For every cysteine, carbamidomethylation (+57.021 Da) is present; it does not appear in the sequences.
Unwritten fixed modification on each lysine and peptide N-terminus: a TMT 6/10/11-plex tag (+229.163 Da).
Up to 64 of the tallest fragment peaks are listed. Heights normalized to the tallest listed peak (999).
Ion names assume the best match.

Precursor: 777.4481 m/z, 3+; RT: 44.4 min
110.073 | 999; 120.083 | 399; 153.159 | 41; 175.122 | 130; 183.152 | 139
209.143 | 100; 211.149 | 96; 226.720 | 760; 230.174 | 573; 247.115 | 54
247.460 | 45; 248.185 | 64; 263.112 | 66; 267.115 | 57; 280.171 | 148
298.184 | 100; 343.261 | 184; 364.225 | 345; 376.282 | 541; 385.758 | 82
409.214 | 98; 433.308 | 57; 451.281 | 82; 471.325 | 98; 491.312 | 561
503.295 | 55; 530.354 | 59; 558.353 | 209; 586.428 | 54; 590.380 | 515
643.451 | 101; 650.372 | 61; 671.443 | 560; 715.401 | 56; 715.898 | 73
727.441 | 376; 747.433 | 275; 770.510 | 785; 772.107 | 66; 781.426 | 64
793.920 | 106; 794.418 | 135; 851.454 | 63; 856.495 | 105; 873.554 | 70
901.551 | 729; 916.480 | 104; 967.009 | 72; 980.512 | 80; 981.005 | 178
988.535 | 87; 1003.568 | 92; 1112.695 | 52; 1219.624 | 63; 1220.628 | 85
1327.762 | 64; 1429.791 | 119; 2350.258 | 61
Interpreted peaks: 376.282: y1, 491.312: y2, 590.380: y3, 727.441: y4, 364.225: y4^2, 856.495: y5, 1003.568: y6, 1219.624: y8, 1429.791: y10, 715.401: y10^2, 343.261: b1, 471.325: b2, 558.353: b3, 671.443: b4, 770.510: b5, 901.551: b6, 1327.762: b10, 530.354: a3, 643.451: a4, 873.554: a6, 183.152: internal-PL-28, 211.149: internal-PL, 267.115: internal-EH, 280.171: internal-PLS-18, 298.184: internal-PLS, 110.073: imm H, 120.083: imm F, 230.174: tag ion, 715.898: y10^2+i, 1220.628: y8+i
Putative peptide: LQSIVMPLSEFEHVDK
ID confidence: 0.99
Monoisotopic mass: 2329.2757 Da
Share of listed intensity explained: 73%
Cleavages seen: 13 of 15
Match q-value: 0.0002
Measured neutral mass: 2329.322 Da
Residues the ladder does not order: P7-L8, S9-E10

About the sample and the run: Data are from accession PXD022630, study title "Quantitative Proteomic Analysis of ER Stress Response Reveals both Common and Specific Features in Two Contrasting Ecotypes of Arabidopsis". The sample is from Arabidopsis thaliana. Experimental condition: material: whole seedlings. Proteolysis was carried out with trypsin. Instrument: Q Exactive (fragmentation by HCD).